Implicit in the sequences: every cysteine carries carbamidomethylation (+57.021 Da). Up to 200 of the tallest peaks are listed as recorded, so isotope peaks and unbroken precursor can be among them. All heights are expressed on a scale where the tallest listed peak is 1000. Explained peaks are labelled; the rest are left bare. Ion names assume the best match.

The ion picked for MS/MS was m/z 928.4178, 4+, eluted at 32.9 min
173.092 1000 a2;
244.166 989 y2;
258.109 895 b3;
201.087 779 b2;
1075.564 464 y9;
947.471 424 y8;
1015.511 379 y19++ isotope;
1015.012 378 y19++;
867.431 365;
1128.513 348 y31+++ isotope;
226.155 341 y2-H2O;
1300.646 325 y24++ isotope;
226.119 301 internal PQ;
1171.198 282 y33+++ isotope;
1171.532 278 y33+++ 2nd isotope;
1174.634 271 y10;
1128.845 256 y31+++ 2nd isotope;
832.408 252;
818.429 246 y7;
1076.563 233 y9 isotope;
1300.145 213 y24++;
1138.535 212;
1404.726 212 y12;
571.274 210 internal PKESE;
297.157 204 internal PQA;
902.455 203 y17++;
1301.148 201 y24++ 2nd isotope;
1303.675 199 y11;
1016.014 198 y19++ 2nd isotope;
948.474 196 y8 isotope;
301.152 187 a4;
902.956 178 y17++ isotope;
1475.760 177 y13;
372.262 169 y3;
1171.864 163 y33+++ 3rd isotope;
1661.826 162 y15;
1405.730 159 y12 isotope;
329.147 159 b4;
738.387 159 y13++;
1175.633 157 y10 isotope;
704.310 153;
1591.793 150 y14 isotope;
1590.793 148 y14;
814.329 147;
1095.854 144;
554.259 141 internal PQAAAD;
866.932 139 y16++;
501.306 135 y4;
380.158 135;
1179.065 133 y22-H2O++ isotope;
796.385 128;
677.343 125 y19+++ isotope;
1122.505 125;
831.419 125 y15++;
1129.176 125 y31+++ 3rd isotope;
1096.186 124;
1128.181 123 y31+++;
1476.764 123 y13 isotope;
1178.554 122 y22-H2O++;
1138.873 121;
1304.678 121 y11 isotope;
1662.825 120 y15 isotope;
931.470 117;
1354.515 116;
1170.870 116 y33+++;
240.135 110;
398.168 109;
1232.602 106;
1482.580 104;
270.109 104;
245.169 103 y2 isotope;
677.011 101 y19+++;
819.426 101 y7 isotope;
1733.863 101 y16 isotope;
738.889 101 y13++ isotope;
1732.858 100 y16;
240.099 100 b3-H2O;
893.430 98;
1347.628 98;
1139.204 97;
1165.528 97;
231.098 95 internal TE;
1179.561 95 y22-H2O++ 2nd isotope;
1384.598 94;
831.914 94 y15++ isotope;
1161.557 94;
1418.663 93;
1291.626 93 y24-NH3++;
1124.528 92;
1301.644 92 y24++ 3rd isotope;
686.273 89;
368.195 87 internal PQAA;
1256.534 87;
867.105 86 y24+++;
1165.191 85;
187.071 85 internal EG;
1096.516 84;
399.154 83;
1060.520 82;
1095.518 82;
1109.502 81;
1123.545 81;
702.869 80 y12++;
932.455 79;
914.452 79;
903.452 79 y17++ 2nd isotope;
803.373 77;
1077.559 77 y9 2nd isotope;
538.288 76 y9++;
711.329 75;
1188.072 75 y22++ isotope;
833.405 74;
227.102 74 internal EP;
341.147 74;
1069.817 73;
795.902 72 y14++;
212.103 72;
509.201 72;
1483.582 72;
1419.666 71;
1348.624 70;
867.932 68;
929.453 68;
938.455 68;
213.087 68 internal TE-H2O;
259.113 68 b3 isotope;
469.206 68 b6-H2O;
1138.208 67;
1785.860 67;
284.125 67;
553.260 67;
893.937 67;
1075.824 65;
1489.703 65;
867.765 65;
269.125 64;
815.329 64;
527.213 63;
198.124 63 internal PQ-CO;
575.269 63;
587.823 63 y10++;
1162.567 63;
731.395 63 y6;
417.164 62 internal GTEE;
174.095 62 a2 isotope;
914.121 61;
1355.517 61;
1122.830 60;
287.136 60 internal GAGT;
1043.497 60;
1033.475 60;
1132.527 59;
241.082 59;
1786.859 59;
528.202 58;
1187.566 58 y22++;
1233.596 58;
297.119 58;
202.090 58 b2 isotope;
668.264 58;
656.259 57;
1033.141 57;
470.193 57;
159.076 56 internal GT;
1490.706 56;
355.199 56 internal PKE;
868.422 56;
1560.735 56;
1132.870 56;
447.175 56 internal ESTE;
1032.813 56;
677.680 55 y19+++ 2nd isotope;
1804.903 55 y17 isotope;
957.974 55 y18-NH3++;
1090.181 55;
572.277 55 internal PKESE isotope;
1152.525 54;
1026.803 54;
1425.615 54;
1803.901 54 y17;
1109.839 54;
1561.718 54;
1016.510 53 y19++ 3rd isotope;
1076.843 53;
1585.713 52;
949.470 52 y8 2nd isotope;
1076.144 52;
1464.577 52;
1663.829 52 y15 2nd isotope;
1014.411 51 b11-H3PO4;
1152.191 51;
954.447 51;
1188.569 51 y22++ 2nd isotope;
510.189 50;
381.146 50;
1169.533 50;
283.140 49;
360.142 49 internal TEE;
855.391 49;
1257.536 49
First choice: AEGAGTEEEGT(ph)PKESEPQAAADATEVKESTEEKPK 60%; else AEGAGT(ph)EEEGTPKESEPQAAADATEVKESTEEKPK 20%; else AEGAGTEEEGTPKES(ph)EPQAAADATEVKESTEEKPK 15%
Protein match: Brain acid soluble protein 1 (Basp1, Q91XV3)
Protein positions: 26-60
Species: Mus musculus
Precursor neutral mass: 3709.642 Da

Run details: The sample material stems from Mus musculus. Sample conditions: strain: C57; material: sensorimotor cortex homogenate; treatment: alpha-synuclein preformed fibrils; time: 3 months post-injection; extract: phosphopeptide enrichment (PolyMAC). Digestion was done with trypsin. Instrument = Orbitrap Fusion Lumos; fragmentation = HCD.